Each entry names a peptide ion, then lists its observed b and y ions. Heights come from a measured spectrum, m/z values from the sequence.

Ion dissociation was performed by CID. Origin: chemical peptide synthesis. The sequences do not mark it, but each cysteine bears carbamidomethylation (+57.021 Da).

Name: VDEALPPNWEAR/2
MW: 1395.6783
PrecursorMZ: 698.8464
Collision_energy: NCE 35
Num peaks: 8
415.182 3 b(4)
435.217 4 y(7)^2+
528.266 35 b(5)
591.799 5 y(10)^2+
625.319 1 b(6)
772.374 1 y(6)
869.426 100 y(7)
982.510 4 y(8)

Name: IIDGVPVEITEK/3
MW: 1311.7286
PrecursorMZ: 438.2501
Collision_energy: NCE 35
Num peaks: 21
147.113 4 y(1)
227.175 21 b(2)
245.647 1 y(4)^2+
310.169 6 y(5)^2+
342.202 5 b(3)
359.703 5 y(6)^2+
377.203 4 y(3)
399.224 96 b(4)
408.229 100 y(7)^2+
457.763 2 y(8)^2+
486.274 2 y(9)^2+
490.287 15 y(4)
498.292 57 b(5)
543.787 15 y(10)^2+
595.345 34 b(6)
600.330 4 y(11)^2+
619.330 44 y(5)
694.413 12 b(7)
718.398 7 y(6)
815.451 18 y(7)
823.456 4 b(8)

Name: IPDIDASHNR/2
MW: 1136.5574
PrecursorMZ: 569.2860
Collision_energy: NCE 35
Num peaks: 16
289.162 2 y(2)
326.171 6 b(3)
350.162 1 y(6)^2+
406.704 6 y(7)^2+
426.221 3 y(3)
439.255 2 b(4)
464.218 9 y(8)^2+
513.253 100 y(4)
554.282 5 b(5)
584.290 8 y(5)
699.317 15 y(6)
812.401 7 y(7)
849.410 1 b(8)
927.428 11 y(8)
963.453 1 b(9)
1024.481 3 y(9)

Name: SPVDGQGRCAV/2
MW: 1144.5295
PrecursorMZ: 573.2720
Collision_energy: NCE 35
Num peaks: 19
185.092 5 b(2)
284.160 20 b(3)
349.154 3 y(3)
399.187 45 b(4)
431.695 3 y(8)^2+
456.209 8 b(5)
479.214 7 b(9)^2+
481.230 48 y(9)^2+
505.255 6 y(4)
514.733 37 b(10)^2+
529.756 34 y(10)^2+
562.277 17 y(5)
584.267 3 b(6)
690.335 9 y(6)
747.357 57 y(7)
797.390 5 b(8)
862.384 100 y(8)
957.421 1 b(9)
961.452 17 y(9)

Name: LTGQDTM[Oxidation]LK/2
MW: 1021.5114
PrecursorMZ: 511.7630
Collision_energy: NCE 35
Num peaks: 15
215.139 27 b(2)
254.644 4 y(4)^2+
260.197 4 y(2)
376.186 4 y(6)^2+
400.219 6 b(4)
404.697 6 y(7)^2+
407.232 4 y(3)
455.221 31 y(8)^2+
616.294 1 b(6)
623.307 23 y(5)
751.365 7 y(6)
763.329 2 b(7)
808.387 100 y(7)
876.413 4 b(8)
909.435 12 y(8)

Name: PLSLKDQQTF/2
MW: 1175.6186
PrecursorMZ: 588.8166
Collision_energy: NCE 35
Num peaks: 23
211.144 23 b(2)
267.134 29 y(2)
298.176 13 b(3)
383.690 6 y(6)^2+
391.724 3 b(7)^2+
395.193 6 y(3)
411.260 13 b(4)
440.232 3 y(7)^2+
455.753 10 b(8)^2+
483.748 9 y(8)^2+
506.277 62 b(9)^2+
523.251 9 y(4)
539.355 13 b(5)
540.290 6 y(9)^2+
638.278 5 y(5)
654.382 12 b(6)
766.373 27 y(6)
782.441 13 b(7)
879.457 13 y(7)
910.499 42 b(8)
966.489 100 y(8)
1011.547 6 b(9)
1079.573 8 y(9)

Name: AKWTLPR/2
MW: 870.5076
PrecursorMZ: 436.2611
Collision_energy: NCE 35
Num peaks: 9
200.139 21 b(2)
272.172 5 y(2)
385.256 5 y(3)
386.219 11 b(3)
400.742 8 y(6)^2+
486.303 26 y(4)
487.266 8 b(4)
600.350 3 b(5)
672.383 100 y(5)

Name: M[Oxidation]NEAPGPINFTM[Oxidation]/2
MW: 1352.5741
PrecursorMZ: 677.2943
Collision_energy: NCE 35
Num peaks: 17
262.086 10 b(2)
267.101 4 y(2)
391.128 10 b(3)
414.169 4 y(3)
462.165 64 b(4)
528.212 22 y(4)
559.218 4 b(5)
616.240 5 b(6)
641.296 4 y(5)
738.349 4 y(6)
795.371 3 y(7)
826.376 18 b(8)
892.423 100 y(8)
940.419 5 b(9)
963.460 13 y(9)
1087.488 6 b(10)
1188.535 10 b(11)

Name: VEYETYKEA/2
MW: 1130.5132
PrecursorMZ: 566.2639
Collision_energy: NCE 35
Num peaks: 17
219.098 7 y(2)
229.118 42 b(2)
347.193 14 y(3)
392.182 8 b(3)
452.208 15 y(7)^2+
457.219 5 b(7)^2+
510.256 14 y(4)
516.730 2 y(8)^2+
521.224 75 b(4)
611.304 24 y(5)
622.272 6 b(5)
740.346 17 y(6)
785.335 23 b(6)
903.409 100 y(7)
913.430 17 b(7)
1032.452 4 y(8)
1042.473 10 b(8)

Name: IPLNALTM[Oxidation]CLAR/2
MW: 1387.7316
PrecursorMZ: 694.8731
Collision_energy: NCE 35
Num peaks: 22
211.144 5 b(2)
246.156 4 y(2)
324.228 4 b(3)
359.240 1 y(3)
438.271 5 b(4)
509.308 15 b(5)
519.271 11 y(4)
533.263 2 y(9)^2+
589.805 4 y(10)^2+
622.392 6 b(6)
638.331 100 y(11)^2+
666.306 14 y(5)
767.354 43 y(6)
870.475 2 b(8)
880.438 36 y(7)
951.475 25 y(8)
1030.506 2 b(9)
1065.518 33 y(9)
1143.590 4 b(10)
1178.602 17 y(10)
1214.627 4 b(11)
1275.655 4 y(11)

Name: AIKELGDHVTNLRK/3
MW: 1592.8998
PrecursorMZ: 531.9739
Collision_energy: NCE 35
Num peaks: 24
157.115 3 b(3)^2+
185.128 3 b(2)
313.223 2 b(3)
365.732 3 y(6)^2+
416.298 6 y(3)
432.732 18 b(8)^2+
434.262 30 y(7)^2+
442.266 6 b(4)
482.267 12 b(9)^2+
491.775 3 y(8)^2+
520.286 31 y(9)^2+
555.350 3 b(5)
576.828 31 y(10)^2+
589.812 1 b(11)^2+
612.372 2 b(6)
631.389 36 y(5)
641.349 36 y(11)^2+
705.397 100 y(12)^2+
724.404 8 b(13)^2+
727.398 10 b(7)
730.457 9 y(6)
761.939 1 y(13)^2+
864.457 5 b(8)
867.516 4 y(7)

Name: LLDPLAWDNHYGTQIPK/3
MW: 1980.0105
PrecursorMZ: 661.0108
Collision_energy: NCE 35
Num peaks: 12
227.175 5 b(2)
342.202 8 b(3)
586.356 14 y(5)
586.788 2 y(10)^2+
623.376 2 b(6)
679.828 5 y(11)^2+
715.347 3 y(12)^2+
771.889 2 y(13)^2+
820.415 51 y(14)^2+
869.433 2 b(15)^2+
877.928 100 y(15)^2+
934.471 5 y(16)^2+

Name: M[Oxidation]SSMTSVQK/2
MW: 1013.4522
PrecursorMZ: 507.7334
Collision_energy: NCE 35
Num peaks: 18
147.113 7 y(1)
231.140 3 y(4)^2+
235.075 41 b(2)
275.171 14 y(2)
322.107 10 b(3)
347.184 3 y(6)^2+
374.240 10 y(3)
390.700 24 y(7)^2+
453.147 14 b(4)
461.272 28 y(4)
554.195 7 b(5)
562.320 31 y(5)
641.227 7 b(6)
693.360 34 y(6)
740.295 10 b(7)
780.392 100 y(7)
867.424 14 y(8)
868.354 21 b(8)

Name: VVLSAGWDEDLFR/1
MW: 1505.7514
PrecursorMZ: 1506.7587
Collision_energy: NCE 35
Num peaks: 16
435.271 32 y(3)
550.298 21 y(4)
679.341 100 y(5)
713.398 3 b(7)
794.368 10 y(6)
828.425 3 b(8)
957.468 3 b(9)
980.447 7 y(7)
1037.469 15 y(8)
1072.495 6 b(10)
1108.506 19 y(9)
1185.579 2 b(11)
1195.538 14 y(10)
1308.622 14 y(11)
1332.647 3 b(12)
1407.690 2 y(12)